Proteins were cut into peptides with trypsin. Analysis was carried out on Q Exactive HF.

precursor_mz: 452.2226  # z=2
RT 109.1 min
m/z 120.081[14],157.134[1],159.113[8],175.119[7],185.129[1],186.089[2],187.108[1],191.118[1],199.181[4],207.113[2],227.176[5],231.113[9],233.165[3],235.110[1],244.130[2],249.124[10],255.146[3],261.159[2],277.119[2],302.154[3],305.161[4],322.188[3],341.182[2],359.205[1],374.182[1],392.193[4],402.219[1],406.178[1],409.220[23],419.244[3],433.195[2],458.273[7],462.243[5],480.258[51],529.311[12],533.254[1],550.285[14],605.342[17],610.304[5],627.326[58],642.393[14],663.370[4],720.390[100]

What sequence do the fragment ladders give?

With m/z 452.2226 and charge 2+, the precursor has a neutral mass of 902.431 Da.

y series read C-terminus first; origin at water plus a proton (19.018):
y1 175.119: +156.101 = R
y2 322.188: +147.069 = F
y3 409.220: +87.032 = S
y4 480.258: +71.038 = A
y5 627.326: +147.068 = F
Beyond the last y ion, up to the whole peptide (MH+): 276.11 = a gap, perhaps E + F

Partial sequence: <gap 276.11>FASFR.

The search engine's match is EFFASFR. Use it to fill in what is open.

EF weighs 276.111, for the gap of 276.11.
The peptide's calculated mass is 902.429 Da.

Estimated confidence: confident
Explained peaks:
m/z 120.081: imm. F
m/z 175.119: y1
m/z 207.113: int(SF-CO)
m/z 235.110: int(SF)
m/z 249.124: a2
m/z 277.119: b2
m/z 305.161: y2-NH3
m/z 322.188: y2
m/z 392.193: y3-NH3
m/z 406.178: b3-H2O
m/z 409.220: y3
m/z 462.243: y4-H2O
m/z 480.258: y4
m/z 610.304: y5-NH3
m/z 627.326: y5